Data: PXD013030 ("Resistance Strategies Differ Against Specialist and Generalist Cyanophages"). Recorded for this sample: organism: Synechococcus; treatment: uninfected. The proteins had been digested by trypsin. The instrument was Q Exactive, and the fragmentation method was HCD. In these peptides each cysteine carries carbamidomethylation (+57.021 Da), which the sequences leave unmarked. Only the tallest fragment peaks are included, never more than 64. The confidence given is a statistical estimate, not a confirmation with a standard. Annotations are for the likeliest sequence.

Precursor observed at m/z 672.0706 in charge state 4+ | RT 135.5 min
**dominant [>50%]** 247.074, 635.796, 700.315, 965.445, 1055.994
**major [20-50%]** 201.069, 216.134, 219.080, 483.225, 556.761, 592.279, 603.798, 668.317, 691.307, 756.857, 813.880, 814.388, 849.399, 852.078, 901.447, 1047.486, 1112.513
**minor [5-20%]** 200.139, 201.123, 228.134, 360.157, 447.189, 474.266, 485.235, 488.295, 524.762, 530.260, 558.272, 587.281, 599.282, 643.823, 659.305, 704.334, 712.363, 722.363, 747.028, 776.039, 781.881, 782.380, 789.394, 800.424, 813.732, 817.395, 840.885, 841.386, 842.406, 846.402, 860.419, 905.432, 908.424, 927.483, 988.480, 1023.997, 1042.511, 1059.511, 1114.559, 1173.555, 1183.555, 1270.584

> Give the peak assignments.
488.295 -> y4; 722.363 -> y6 +SM(+15.99); 908.424 -> y8 +GE; 965.445 -> y9 +G; 483.225 -> y9²⁺; 1112.513 -> y10 +F; 556.761 -> y10²⁺; 1183.555 -> y11 +A; 592.279 -> y11²⁺; 1270.584 -> y12 +S; 635.796 -> y12²⁺; 700.315 -> y13²⁺ +E; 756.857 -> y14²⁺ +L; 813.880 -> y15²⁺ +N; 849.399 -> y16²⁺ +A; 1055.994 -> y20²⁺; 704.334 -> y20³⁺; 747.028 -> y21³⁺ +K; 776.039 -> y22³⁺ +S; 813.732 -> y23³⁺ +L; 852.078 -> y24³⁺ +D; 247.074 -> b2 +MD; 360.157 -> b3 +L; 447.189 -> b4 +S; 860.419 -> b8; 988.480 -> b9 +Q; 1059.511 -> b10 +A; 530.260 -> b10²⁺; 1173.555 -> b11 +N; 587.281 -> b11²⁺; 643.823 -> b12²⁺ +L; 901.447 -> y9-CH4SO; 524.762 -> y10-CH4SO²⁺; 603.798 -> y12-CH4SO²⁺; 668.317 -> y13-CH4SO²⁺; 691.307 -> y13-H2O²⁺; 781.881 -> y15-CH4SO²⁺; 817.395 -> y16-CH4SO²⁺; 840.885 -> y16-NH3²⁺; 1023.997 -> y20-CH4SO²⁺; 1047.486 -> y20-NH3²⁺; 842.406 -> b8-H2O; 219.080 -> a2; 200.139 -> NL-CO internal; 201.123 -> LS internal; 216.134 -> SK internal; 228.134 -> NL internal; 485.235 -> PSTQA internal; 599.282 -> PSTQAN internal; 782.380 -> y15-CH4SO²⁺ iso1; 814.388 -> y15²⁺ iso1; 841.386 -> y16-NH3²⁺ iso1

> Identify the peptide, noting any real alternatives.
MDLSKPSTQANLESAFGGESM(+15.99)ANRK
Chance of being right: 99%
Could also be: none in contention

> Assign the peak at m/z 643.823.
The identity of the m/z 643.823 peak is b12²⁺: the first 12 residues (MDLSKPSTQANL), charge 2+.

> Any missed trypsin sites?
Uncut after R24; total 1.